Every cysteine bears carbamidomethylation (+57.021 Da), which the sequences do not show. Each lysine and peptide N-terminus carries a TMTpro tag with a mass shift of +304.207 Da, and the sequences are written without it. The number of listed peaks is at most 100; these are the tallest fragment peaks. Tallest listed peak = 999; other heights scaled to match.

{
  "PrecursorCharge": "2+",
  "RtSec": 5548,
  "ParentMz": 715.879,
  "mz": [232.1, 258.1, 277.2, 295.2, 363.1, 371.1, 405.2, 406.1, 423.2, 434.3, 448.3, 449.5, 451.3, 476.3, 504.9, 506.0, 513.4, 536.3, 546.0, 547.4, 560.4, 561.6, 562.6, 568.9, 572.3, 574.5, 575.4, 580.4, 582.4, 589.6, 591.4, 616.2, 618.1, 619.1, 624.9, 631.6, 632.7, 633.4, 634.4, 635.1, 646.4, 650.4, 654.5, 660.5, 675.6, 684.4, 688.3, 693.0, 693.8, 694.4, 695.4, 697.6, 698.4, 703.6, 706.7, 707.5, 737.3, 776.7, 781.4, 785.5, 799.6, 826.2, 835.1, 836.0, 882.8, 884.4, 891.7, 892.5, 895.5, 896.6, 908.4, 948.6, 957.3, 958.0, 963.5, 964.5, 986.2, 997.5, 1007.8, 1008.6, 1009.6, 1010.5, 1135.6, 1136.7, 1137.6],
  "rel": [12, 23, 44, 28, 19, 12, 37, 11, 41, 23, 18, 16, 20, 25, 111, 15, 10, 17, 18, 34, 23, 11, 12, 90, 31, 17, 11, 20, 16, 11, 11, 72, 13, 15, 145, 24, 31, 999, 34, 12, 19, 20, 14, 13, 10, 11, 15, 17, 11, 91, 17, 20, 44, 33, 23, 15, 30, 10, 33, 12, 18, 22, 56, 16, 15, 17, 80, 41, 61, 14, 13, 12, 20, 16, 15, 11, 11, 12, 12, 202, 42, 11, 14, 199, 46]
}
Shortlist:
* ELFSNLQEF (near certain)
Elemental formula: C60[13C]7H100N12[15N]2O20
Theoretical neutral mass: 1429.7414 Da
Cleavages seen: 7 of 8
Taxon: Homo sapiens
Precursor neutral mass: 1429.743 Da
Termini: one end was not made by the enzyme
Fragment matches:
- 277.2: y2-H2O
- 295.2: y2
- 405.2: y3-H2O
- 423.2: y3
- 434.3: b1
- 547.4: b2
- 633.4: y5-NH3 or b8^2+
- 694.4: b3
- 695.4: b3 13C
- 737.3: y6
- 781.4: b4
- 895.5: b5
- 896.6: b5 13C
- 1008.6: b6
- 1009.6: b6 13C
- 1136.7: b7
- 1137.6: b7 13C

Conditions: Sample organism: Homo sapiens. The sample: material: retina (macular punch inferior to fovea); mixed in multiplex: post-mortem interval 12 h and 18 h, 7 donors; fraction: high pH fraction 23% acetonitrile. The sample was digested using trypsin. Measured on Orbitrap Eclipse (CID). Fragment masses are of low resolution, good to about 0.5 m/z.